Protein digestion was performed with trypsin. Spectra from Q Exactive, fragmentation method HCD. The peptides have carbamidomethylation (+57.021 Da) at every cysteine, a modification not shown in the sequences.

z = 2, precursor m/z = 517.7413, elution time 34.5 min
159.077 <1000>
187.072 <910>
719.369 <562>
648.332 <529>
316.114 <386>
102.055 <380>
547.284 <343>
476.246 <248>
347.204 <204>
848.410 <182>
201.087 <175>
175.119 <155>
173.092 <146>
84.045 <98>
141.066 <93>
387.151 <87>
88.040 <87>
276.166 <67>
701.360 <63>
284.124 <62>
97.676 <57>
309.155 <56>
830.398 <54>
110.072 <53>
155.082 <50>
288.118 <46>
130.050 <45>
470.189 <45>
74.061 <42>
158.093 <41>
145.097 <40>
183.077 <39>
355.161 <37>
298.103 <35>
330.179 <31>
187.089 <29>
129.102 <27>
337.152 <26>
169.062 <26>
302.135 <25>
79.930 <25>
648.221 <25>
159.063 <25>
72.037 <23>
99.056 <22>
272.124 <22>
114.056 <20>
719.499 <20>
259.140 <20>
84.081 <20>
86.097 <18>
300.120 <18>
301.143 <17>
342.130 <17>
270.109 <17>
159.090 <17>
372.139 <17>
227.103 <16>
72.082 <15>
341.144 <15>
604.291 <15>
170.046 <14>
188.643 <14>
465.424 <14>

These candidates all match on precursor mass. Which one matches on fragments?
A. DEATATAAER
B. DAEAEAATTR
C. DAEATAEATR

The answer is DAEATAEATR, option C. Matched b and y ions by option: 4 for A, 8 for B and 11 for C.

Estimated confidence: firm, 99%
Explained peaks: 74.061 imm. T, 84.045 imm. E-H2O, 88.040 a1, 102.055 imm. E, 145.097 internal AT-CO, 155.082 internal AT-H2O, 158.093 y1-NH3, 159.077 a2, 169.062 b2-H2O, 173.092 internal AT, 175.119 y1, 183.077 internal AE-H2O, 187.072 b2, 201.087 internal AE, 259.140 y2-NH3, 272.124 internal AEA, 276.166 y2, 284.124 internal EAT-H2O, 288.118 a3, 298.103 b3-H2O, 302.135 internal EAT, 316.114 b3, 330.179 y3-NH3, 347.204 y3, 387.151 b4, 470.189 b5-H2O, 476.246 y4, 547.284 y5, 648.332 y6, 701.360 y7-H2O, 719.369 y7, 830.398 y8-H2O, 848.410 y8